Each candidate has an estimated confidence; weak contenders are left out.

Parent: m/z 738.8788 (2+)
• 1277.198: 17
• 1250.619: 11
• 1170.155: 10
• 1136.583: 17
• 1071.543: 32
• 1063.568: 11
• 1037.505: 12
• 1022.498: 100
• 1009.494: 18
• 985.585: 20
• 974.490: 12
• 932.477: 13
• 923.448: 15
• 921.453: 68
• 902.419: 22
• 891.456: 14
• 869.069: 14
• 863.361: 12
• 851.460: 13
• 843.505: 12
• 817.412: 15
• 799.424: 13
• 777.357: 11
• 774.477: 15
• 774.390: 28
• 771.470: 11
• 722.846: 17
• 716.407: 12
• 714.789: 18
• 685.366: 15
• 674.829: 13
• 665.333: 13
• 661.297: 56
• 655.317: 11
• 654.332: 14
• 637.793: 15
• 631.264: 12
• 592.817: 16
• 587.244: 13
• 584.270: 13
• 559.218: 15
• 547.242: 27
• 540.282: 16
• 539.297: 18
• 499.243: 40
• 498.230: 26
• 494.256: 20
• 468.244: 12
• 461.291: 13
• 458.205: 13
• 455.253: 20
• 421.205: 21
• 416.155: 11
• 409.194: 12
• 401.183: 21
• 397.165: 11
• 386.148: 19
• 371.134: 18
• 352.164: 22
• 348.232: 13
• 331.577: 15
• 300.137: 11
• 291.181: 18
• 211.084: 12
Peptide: LNNLTFLYLDHN
Confidence: strong
Modifications: none | Formula: C68H101N17O20 | Calculated mass: 1475.7409 Da | Precursor mass error: +1.5 ppm | Bonds covered: 5 of 11 | Species: Homo sapiens | Measured neutral mass: 1475.743 Da | Termini: one end was not made by the enzyme
Assignments: 498.230 is y4, 661.297 is y5, 774.390 is y6, 921.453 is y7, 1022.498 is y8, 455.253 is b4, 685.366 is b6-H2O, 799.424 is b7-NH3

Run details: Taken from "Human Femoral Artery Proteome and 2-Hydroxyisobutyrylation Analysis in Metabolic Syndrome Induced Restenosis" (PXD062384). Sample from Homo sapiens. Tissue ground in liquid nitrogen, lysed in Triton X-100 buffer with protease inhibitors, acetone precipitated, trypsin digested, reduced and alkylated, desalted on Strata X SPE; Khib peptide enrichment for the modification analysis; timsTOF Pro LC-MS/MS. The digestion used trypsin. The experiment used timsTOF Pro as its mass spectrometer. These are deconvoluted peaks, so an ion of higher charge, the precursor included, can appear at its 1+ m/z.